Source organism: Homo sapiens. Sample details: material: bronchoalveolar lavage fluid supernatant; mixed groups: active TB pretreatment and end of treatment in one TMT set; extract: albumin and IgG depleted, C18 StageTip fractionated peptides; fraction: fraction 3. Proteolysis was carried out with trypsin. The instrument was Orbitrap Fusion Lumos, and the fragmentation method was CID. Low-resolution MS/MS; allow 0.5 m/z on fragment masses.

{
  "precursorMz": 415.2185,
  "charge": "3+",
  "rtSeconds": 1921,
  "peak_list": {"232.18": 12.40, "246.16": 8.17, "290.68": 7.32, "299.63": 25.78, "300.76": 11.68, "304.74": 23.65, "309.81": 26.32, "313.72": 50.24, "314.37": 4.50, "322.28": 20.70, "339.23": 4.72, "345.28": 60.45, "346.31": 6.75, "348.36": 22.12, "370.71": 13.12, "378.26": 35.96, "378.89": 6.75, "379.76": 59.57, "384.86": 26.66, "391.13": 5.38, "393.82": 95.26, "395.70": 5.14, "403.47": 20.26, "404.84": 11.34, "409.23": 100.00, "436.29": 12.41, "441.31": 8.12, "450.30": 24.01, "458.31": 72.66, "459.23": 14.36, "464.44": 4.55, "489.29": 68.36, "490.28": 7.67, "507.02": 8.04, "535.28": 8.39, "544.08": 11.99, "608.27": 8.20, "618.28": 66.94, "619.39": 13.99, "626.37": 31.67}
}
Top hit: (tmt)-SGDHC(cam)IIGR, probability 99%
Molecular formula: C48[13C]4H87N16[15N]O16S
Theoretical neutral mass: 1242.6342 Da
Error: -0.4 ppm
Intensity explained: 74%
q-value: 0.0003
From protein: Superoxide dismutase [Cu-Zn] (SOD1, P00441)
Neutral mass: 1242.634 Da
Termini: one end was not made by the enzyme
Stretches of unproven order: G2-D3
Peak labels: y2 +GR = 232.18, y3 +I = 345.28, y4 +I = 458.31, y5 +C(cam) = 618.28, y5²⁺ = 309.81, y6²⁺ +H = 378.26, y8²⁺ +GD = 464.44, b3 +(tmt)-SGD = 489.29, b4 +H = 626.37, b4²⁺ = 313.72, b5²⁺ +C(cam) = 393.82, b6²⁺ +I = 450.30, b7²⁺ +I = 507.02, b8²⁺ +G = 535.28, b4-H2O²⁺ = 304.74, b5-H2O²⁺ = 384.86, b6-H2O²⁺ or y4-NH3 = 441.31, precursor-H2O³⁺ = 409.23, y4 isotope = 459.23, b3 isotope = 490.28, y5 isotope = 619.39